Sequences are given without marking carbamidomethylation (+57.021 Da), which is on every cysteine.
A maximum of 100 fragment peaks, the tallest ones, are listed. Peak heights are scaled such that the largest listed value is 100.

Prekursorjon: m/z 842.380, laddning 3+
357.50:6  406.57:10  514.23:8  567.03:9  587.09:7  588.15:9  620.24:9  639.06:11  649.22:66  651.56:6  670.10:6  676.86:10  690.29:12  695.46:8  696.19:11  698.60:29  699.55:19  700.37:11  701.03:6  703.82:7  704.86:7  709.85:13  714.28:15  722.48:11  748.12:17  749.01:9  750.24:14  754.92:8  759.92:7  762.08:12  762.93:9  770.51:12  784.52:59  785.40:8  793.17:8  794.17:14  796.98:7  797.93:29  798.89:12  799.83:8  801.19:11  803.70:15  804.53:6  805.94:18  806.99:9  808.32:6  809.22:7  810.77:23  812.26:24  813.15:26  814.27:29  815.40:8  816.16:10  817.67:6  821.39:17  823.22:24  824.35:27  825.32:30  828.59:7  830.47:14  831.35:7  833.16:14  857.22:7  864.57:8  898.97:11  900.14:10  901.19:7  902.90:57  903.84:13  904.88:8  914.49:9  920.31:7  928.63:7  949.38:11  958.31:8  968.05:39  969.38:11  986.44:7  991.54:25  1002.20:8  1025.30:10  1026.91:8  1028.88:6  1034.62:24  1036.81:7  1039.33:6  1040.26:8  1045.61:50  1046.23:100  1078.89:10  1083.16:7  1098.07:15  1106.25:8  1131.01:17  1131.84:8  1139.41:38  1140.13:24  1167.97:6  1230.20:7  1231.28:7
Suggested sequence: YTSVTLEHGM(ox)CPSFSPQPEWR
Assignment confidence: favoured
Also possible: -
What each peak is: 1046.23 (y8), 797.93 (y13++), 812.26 (y6), 1131.01 (y19++), 1083.16 (b19++)

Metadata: Enzyme: trypsin. Peptides were fragmented with CID. The fragment scans are low resolution (about ±0.5 m/z).